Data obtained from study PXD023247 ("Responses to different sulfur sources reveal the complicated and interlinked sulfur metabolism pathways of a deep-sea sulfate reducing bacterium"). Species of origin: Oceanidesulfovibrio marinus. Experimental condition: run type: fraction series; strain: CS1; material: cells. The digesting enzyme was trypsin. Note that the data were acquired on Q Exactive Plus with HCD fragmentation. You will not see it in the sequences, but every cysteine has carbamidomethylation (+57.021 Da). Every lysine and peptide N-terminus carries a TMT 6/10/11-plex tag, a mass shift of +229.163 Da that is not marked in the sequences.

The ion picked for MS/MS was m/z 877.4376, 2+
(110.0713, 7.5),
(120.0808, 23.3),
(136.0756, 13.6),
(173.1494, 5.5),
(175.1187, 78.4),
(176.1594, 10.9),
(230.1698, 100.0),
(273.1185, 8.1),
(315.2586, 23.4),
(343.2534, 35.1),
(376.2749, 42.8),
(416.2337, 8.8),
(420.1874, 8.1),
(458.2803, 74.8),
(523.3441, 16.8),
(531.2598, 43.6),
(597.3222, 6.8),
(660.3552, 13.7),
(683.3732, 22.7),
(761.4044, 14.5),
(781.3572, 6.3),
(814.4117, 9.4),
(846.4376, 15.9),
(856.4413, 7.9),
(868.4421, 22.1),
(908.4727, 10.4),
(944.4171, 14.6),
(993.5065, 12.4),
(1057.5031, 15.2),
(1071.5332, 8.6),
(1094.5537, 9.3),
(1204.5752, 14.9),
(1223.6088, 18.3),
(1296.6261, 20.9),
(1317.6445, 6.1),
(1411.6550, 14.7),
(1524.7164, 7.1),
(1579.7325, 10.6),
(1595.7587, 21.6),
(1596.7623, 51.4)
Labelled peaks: y1+ = 175.12, y9+ = 1223.61, b2+ = 416.23, b3+ = 531.26, b5+ = 781.36, b6+ = 944.42, b7+ = 1057.50, b8+ = 1204.58, b9+ = 1317.64, y2-NH3+ = 273.12, y3-NH3+ = 420.19, F immonium = 120.08, Y immonium = 136.08, intact tag = 230.17
Best match: GEDYSYIFLFDR, probability 0.99
Modifications: only the fixed ones; Chemical formula: C80[13C]4H117N16[15N]O24; Cleavages seen: 8 of 11; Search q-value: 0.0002